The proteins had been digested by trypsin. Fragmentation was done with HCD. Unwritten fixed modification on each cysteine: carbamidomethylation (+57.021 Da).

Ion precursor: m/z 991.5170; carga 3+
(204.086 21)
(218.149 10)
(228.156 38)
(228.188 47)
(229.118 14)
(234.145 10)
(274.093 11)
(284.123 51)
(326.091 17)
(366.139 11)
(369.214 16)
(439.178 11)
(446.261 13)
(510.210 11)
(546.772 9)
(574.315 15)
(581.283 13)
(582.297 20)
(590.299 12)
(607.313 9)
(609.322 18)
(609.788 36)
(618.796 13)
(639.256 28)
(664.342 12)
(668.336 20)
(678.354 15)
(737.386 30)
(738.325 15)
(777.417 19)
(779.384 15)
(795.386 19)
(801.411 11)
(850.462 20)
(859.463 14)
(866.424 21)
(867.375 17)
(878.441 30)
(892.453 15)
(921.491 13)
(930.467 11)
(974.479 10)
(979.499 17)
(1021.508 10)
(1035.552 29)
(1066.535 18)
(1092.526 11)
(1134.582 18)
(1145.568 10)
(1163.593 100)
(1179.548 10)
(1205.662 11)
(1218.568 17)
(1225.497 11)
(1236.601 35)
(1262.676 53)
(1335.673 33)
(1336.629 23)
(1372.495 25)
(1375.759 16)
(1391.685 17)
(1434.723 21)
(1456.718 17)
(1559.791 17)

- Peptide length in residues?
  Its length is 28 residues.

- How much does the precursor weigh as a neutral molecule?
  The calculation (m/z − 1.00728) × 3 returns 2971.529 Da.

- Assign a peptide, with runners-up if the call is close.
  ELNHLAVDEASGVVYLGAVNALYQLDAK
Conf.: very strong

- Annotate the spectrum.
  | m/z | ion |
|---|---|
| 218.15 | y2 |
| 446.26 | y4 |
| 574.32 | y5 |
| 737.39 | y6 |
| 850.46 | y7 |
| 921.49 | y8 |
| 1035.55 | y9 |
| 1205.66 | y11 |
| 1262.68 | y12 |
| 1375.76 | y13 |
| 607.31 | b5 |
| 678.35 | b6 |
| 777.42 | b7 |
| 892.45 | b8 |
| 1021.51 | b9 |
| 1092.53 | b10 |
| 546.77 | b10^2 |
| 1179.55 | b11 |
| 1236.60 | b12 |
| 618.80 | b12^2 |
| 1335.67 | b13 |
| 668.34 | b13^2 |
| 1434.72 | b14 |
| 590.30 | b5-NH3 |
| 581.28 | b11-H2O^2 |
| 1218.57 | b12-H2O |
| 609.79 | b12-H2O^2 |

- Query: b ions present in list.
  b5, b6, b7, b8, b9, b10, b11, b12, b13 and b14.

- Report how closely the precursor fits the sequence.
  Theoretical m/z = 991.5170, thus error = 0.0 ppm.

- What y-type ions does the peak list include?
  y2, y4, y5, y6, y7, y8, y9, y11, y12 and y13.